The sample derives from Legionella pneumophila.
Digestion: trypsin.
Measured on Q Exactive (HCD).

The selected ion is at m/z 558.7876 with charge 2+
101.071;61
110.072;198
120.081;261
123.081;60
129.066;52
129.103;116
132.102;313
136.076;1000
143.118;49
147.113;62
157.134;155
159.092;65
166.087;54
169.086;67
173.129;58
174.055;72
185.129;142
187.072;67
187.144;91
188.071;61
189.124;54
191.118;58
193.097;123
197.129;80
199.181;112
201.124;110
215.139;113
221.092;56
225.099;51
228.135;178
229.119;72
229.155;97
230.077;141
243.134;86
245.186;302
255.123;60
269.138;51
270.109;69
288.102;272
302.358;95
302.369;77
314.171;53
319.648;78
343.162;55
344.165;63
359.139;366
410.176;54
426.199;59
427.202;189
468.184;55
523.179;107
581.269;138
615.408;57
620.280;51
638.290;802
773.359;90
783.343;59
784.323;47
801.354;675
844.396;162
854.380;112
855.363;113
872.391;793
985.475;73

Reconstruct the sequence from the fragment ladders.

With a charge of 2+, the precursor at m/z 558.7876 amounts to 1115.561 Da as a neutral molecule.

Reading the b ions from the N-terminus, with a proton (1.007) as the start:
b2 225.099: +224.092 = a mass that would fit H + S
b4 468.184: +243.085 = a mass that would fit D + Q, or E + N, or G + W
b5 581.269: +113.085 = L/I
b6 638.290: +57.021 = G
b7 801.354: +163.064 = Y
b8 872.391: +71.037 = A
b9 985.475: +113.084 = L/I
Remainder from the last b ion to MH+ minus water: 113.08 = L/I

Sequence with mass gaps: <gap 224.092><gap 243.085>LGYALL. Any L could be I.

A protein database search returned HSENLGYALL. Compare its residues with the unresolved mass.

224.092: HS, 224.091 by calculation
243.085: EN, 243.086 by calculation
Peptide mass: 1115.561 Da (calculated).

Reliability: almost certain, 99%
Ion assignments: 132.10 = y_1+ | 245.19 = y_2+ | 225.10 = b_2+ | 468.18 = b_4+ | 581.27 = b_5+ | 638.29 = b_6+ | 319.65 = b_6++ | 801.35 = b_7+ | 872.39 = b_8+ | 985.48 = b_9+ | 620.28 = b_6-H2O+ | 783.34 = b_7-H2O+ | 784.32 = b_7-NH3+ | 854.38 = b_8-H2O+ | 855.36 = b_8-NH3+ | 773.36 = a_7+ | 844.40 = a_8+ | 157.13 = internal-AL-CO | 185.13 = internal-AL | 193.10 = internal-GY-CO | 221.09 = internal-GY | 228.14 = internal-NL | 110.07 = immonium H | 136.08 = immonium Y